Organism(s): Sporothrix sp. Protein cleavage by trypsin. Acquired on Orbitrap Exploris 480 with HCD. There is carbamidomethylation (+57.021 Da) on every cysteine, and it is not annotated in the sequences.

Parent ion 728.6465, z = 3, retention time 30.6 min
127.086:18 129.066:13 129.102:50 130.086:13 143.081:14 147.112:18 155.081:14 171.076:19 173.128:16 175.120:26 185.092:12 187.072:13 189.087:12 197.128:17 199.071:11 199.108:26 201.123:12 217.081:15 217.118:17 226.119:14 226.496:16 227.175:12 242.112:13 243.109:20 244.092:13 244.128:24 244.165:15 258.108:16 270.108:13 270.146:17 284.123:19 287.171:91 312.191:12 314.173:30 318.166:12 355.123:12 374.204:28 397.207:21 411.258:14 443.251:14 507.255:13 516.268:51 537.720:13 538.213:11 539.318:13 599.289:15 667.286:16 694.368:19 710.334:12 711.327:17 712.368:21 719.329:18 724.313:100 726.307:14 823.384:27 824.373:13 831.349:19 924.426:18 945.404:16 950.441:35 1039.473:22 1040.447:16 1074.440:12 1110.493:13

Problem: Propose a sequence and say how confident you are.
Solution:
- AGNEKDTDNEADTVGCCSLK | near certain

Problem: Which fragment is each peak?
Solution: b2 = 129.07, y1-H2O = 129.10, y1-NH3 = 130.09, y1 = 147.11, b5-NH3 2+ = 242.11, b3 = 243.11, b4-NH3 = 355.12, y4 = 507.26, b10 2+ = 537.72, y5 = 667.29, y6 = 724.31, y13-NH3 2+ = 726.31, y7 = 823.38, b8 = 831.35, y8 = 924.43, b9 = 945.40, y9 = 1039.47, b10 = 1074.44, y10 = 1110.49

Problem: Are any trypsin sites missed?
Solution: It contains 1, located after K5.

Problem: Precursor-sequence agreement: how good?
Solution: The error is +3.2 ppm relative to the theoretical m/z of 728.6442.

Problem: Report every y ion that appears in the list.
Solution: y1, y4, y5, y6, y7, y8, y9 and y10.

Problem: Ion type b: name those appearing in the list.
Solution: b2, b3, b8, b9 and b10.